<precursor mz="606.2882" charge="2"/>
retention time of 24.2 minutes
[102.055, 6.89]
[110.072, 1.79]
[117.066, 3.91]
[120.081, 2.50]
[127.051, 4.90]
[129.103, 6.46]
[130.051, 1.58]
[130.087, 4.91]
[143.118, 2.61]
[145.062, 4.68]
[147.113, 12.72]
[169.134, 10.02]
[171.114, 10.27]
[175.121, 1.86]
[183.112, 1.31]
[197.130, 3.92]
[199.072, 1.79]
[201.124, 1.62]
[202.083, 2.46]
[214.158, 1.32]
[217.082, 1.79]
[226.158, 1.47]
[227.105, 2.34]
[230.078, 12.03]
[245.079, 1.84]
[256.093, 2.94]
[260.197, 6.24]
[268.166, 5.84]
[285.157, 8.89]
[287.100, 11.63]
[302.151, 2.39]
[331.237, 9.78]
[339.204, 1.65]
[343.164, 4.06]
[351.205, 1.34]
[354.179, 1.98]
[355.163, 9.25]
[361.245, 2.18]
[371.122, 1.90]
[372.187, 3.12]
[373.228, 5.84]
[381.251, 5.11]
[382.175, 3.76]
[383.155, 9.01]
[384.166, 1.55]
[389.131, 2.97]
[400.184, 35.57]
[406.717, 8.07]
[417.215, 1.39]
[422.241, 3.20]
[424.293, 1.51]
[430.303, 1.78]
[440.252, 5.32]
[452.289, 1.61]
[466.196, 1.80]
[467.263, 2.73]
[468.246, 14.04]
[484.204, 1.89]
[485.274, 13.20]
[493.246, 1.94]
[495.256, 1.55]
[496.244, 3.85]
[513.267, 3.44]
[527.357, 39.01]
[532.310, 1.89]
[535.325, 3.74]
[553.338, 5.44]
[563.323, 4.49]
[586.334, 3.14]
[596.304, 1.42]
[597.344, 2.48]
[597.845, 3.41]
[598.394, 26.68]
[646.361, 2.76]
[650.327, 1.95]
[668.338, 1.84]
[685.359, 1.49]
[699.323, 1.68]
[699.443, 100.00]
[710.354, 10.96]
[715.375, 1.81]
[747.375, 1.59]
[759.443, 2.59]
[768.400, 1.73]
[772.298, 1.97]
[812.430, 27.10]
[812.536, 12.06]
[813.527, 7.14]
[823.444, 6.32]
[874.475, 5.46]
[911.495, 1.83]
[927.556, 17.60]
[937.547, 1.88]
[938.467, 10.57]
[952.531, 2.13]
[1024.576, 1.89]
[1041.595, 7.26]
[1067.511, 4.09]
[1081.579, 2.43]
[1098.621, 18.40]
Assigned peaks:
y1 +K: 147.113
y2 +I: 260.197
y3 +T: 361.245
y4 +W(ox): 563.323
y5 +M(ox): 710.354
y6 +I: 823.444
y7 +D: 938.467
y8 +E: 1067.511
b2 +GS: 145.062
b4 +ED: 389.131
y1-H2O: 129.103
y1-NH3: 130.087
y5-CH4SO: 646.361
y6-CH4SO: 759.443
b2-H2O: 127.051
b3-H2O: 256.093
b4-H2O: 371.122
b5-H2O: 484.204
a2: 117.066
imm E: 102.055
Candidates, best first:
* GSEDIM(ox)W(ox)TIK	uncertain, 40%

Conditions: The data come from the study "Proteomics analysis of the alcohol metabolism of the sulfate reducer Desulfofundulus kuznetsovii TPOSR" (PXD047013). The origin of the sample is Desulfofundulus sp. TPOSR. Sample conditions: strain: TPOSR (DSM 110707); genome: GCF_011393055.1; material: cells; treatment: lactate (20 mM) as electron donor; time: mid-exponential phase. Digestion enzyme: trypsin. MS2 spectra: HCD, acquired on Orbitrap Exploris 480.